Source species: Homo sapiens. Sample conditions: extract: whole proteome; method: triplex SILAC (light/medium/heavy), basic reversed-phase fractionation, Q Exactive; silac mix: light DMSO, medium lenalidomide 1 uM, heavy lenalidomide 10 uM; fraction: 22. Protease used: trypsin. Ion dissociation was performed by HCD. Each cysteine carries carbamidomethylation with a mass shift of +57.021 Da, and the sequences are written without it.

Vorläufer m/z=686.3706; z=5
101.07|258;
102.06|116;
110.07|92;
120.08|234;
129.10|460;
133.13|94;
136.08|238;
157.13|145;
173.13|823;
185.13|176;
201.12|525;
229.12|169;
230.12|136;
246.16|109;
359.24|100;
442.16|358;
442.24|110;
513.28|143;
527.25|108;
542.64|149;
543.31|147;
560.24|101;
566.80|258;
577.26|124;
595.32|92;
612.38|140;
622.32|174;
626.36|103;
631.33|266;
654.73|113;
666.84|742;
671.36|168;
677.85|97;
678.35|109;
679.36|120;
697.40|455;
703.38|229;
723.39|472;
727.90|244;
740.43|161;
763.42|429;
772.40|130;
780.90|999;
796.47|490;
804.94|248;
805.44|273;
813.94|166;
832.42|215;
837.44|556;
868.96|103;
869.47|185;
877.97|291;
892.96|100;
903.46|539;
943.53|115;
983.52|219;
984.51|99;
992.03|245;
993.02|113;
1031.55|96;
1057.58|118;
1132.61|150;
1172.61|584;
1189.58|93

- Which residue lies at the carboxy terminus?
  Arginine (R)

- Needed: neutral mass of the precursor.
  The value is 3426.817 Da, the product of (m/z − 1.00728) and 5.

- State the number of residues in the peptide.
  30 residues in total.

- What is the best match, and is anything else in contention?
  KIQELQNEKETLATQLDLAETKAESEQLAR
Certainty: 0.99

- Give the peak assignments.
  246.16 y2; 359.24 y3; 703.38 y6; 832.42 y7; 903.46 y8; 1031.55 y9; 1132.61 y10; 566.80 y10²⁺; 631.33 y11²⁺; 666.84 y12²⁺; 723.39 y13²⁺; 780.90 y14²⁺; 837.44 y15²⁺; 740.43 b6; 983.52 b8; 671.36 b11²⁺; 727.90 b12²⁺; 763.42 b13²⁺; 813.94 b14²⁺; 877.97 b15²⁺; 992.03 b17²⁺; 622.32 y11-H2O²⁺; 892.96 y16-NH3²⁺; 804.94 b14-H2O²⁺; 805.44 b14-NH3²⁺; 868.96 b15-H2O²⁺; 869.47 b15-NH3²⁺; 157.13 LA-CO internal; 185.13 LA internal; 201.12 LD-CO internal; 229.12 LD internal; 230.12 TQ internal; 101.07 imm(Q); 102.06 imm(E)

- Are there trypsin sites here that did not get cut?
  Yes, 3: after K1, K9 and K22.

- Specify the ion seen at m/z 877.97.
  Ion b15²⁺ is the peak at m/z 877.97: the first 15 residues (KIQELQNEKETLATQ), charge 2+.